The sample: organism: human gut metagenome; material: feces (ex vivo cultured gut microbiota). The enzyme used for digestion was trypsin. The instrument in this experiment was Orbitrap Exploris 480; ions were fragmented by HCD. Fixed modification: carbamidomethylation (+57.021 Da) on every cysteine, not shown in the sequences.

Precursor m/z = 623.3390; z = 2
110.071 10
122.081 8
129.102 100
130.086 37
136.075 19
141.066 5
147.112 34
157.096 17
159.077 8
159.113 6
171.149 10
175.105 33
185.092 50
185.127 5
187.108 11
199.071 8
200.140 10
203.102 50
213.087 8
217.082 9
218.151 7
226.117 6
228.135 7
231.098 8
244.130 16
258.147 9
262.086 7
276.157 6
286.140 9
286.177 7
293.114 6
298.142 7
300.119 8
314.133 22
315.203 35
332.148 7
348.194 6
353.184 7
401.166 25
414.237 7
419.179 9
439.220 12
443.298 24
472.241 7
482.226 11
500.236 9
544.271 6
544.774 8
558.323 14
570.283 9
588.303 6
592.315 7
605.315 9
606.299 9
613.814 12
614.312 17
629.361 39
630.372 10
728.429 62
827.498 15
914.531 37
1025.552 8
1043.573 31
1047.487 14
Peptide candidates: {"TTESVVADKPAK": "firm"}
Formula: C53H92N14O20
Calculated mass: 1244.6612 Da
Precursor mass error: +1.8 ppm
Backbone bonds with an ion: 10 of 11
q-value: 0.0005
Precursor neutral mass: 1244.663 Da
Peptide ends: one end was not made by the enzyme
Residues the ladder does not order: none
Assignments: 129.102 = y1-H2O | 130.086 = y1-NH3 | 147.112 = y1 | 159.113 = internal-SV-CO | 175.105 = a2 | 185.092 = b2-H2O | 187.108 = internal-SV | 199.071 = internal-ES-H2O | 200.140 = y2-H2O | 203.102 = b2 | 213.087 = internal-TE-H2O | 217.082 = internal-ES | 218.151 = y2 | 231.098 = internal-TE | 244.130 = internal-DK | 286.140 = internal-VAD | 286.177 = internal-SVV | 314.133 = b3-H2O | 315.203 = y3 | 332.148 = b3 | 401.166 = b4-H2O | 414.237 = internal-VADK | 419.179 = b4 | 443.298 = y4 | 500.236 = b5-H2O | 558.323 = y5 | 629.361 = y6 | 728.429 = y7 | 827.498 = y8 | 914.531 = y9 | 1025.552 = y10-H2O | 1043.573 = y10